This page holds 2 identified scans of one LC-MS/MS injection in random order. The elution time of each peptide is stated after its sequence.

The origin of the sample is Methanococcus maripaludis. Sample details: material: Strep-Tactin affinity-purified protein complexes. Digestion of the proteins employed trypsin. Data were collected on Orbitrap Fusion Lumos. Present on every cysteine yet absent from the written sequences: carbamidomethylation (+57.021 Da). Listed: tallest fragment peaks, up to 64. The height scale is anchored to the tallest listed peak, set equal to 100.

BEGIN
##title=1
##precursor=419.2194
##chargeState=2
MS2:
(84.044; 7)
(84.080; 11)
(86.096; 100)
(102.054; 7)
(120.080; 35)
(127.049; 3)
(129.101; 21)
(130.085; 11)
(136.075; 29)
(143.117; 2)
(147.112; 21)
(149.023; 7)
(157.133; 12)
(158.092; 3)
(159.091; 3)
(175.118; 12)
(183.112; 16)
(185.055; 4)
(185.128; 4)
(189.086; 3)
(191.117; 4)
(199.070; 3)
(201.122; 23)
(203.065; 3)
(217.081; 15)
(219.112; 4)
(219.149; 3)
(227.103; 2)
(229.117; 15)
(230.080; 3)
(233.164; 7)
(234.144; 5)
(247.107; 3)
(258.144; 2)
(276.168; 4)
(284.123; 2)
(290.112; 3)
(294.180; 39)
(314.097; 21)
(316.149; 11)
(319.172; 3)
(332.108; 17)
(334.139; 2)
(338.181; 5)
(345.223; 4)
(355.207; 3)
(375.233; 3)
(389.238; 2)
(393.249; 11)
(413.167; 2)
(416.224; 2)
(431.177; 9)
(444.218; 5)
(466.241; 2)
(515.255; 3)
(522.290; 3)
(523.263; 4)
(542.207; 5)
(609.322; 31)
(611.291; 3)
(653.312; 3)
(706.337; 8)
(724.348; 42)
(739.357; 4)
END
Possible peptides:
#1 LDSEVFK	very high, 99%
Matched peaks: 86.096 [L/I immonium]; 724.348 [y6]; 294.180 [y2]; 120.080 [F immonium]; 609.322 [y5]; 201.122 [a2]; 129.101 [y1-H2O]; 147.112 [y1]; 314.097 [int(DSE-H2O)]; 332.108 [int(DSE)]; 229.117 [b2]; 217.081 [int(SE)]; 84.080 [K-NH3 immonium]; 316.149 [b3]; 393.249 [y3]; 130.085 [y1-NH3]; 431.177 [int(DSEV)]; 706.337 [y6-H2O]; 84.044 [E-H2O immonium]; 102.054 [E immonium]; 276.168 [y2-H2O]; 185.055 [int(DS-H2O)]; 203.065 [int(DS)]; 189.086 [int(SE-CO)]; 199.070 [int(SE-H2O)]; 522.290 [y4]
Recorded at 35.8 min

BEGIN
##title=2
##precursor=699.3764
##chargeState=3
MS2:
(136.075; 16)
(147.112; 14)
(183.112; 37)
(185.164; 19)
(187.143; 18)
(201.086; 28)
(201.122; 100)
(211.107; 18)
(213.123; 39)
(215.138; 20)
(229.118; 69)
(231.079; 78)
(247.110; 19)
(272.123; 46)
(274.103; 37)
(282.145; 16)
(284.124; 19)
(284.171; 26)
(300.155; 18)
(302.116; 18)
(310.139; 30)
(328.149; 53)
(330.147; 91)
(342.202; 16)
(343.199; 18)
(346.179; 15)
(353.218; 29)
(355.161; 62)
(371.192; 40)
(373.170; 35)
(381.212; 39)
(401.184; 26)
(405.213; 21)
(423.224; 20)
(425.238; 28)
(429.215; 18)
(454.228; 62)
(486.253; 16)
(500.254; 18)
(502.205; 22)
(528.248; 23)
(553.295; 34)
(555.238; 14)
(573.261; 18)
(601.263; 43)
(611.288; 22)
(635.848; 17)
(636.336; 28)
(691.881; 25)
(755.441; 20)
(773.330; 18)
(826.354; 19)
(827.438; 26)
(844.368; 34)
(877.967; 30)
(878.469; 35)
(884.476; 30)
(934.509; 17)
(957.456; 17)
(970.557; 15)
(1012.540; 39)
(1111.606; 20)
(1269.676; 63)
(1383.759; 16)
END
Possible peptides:
#1 EVITGDVIGTVQETASIVHK	very high, 99%
Matched peaks: 201.122 [a2]; 229.118 [b2]; 1269.676 [y12]; 272.123 [int(GDV)]; 1012.540 [y9]; 274.103 [int(TGD)]; 878.469 [y17²⁺ isotope]; 373.170 [int(TGDV)]; 884.476 [b9]; 877.967 [y17²⁺]; 425.238 [b4-H2O]; 284.171 [y2]; 691.881 [y13²⁺]; 1111.606 [y10]; 755.441 [y7]; 211.107 [b2-H2O]; 934.509 [y18²⁺]; 342.202 [b3]; 147.112 [y1]
Recorded at 68.2 min